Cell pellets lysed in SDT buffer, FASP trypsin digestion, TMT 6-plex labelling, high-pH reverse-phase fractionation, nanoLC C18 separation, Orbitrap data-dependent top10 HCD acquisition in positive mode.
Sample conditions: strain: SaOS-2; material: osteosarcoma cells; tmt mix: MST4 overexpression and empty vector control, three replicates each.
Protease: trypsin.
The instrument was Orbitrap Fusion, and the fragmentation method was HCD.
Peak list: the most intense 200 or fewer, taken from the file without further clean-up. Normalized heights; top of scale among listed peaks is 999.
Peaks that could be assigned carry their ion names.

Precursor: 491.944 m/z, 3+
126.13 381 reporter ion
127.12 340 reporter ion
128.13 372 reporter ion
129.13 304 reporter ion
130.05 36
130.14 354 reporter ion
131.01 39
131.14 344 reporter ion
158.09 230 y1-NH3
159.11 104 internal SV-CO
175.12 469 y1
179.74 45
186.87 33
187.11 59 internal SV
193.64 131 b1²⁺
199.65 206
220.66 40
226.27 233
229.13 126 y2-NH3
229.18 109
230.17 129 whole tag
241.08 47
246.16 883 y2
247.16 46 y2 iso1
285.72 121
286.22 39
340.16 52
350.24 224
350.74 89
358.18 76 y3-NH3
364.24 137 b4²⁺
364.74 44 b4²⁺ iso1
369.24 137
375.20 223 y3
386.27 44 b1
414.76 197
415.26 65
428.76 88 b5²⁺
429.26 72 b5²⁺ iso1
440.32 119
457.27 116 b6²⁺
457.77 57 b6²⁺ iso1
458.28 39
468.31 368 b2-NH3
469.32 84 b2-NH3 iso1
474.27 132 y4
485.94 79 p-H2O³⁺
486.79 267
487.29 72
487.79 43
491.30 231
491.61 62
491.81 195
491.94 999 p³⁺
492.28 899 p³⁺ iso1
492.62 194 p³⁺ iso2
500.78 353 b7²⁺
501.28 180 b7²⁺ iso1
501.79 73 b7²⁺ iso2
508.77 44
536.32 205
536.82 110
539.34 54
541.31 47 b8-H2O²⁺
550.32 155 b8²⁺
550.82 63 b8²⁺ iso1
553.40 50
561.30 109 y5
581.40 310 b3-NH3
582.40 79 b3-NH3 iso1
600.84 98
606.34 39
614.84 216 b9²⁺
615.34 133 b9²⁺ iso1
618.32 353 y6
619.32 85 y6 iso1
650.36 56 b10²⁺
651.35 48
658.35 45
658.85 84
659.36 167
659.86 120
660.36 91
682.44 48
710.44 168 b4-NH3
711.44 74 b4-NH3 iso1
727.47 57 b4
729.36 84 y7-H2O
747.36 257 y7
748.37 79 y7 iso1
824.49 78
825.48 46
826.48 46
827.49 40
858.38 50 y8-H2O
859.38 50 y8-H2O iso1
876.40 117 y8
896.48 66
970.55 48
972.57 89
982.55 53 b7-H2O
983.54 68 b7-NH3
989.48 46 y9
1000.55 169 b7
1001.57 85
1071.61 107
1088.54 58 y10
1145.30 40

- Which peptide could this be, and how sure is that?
  [TMT6plex]-RVLEEGSVEAR (0.99)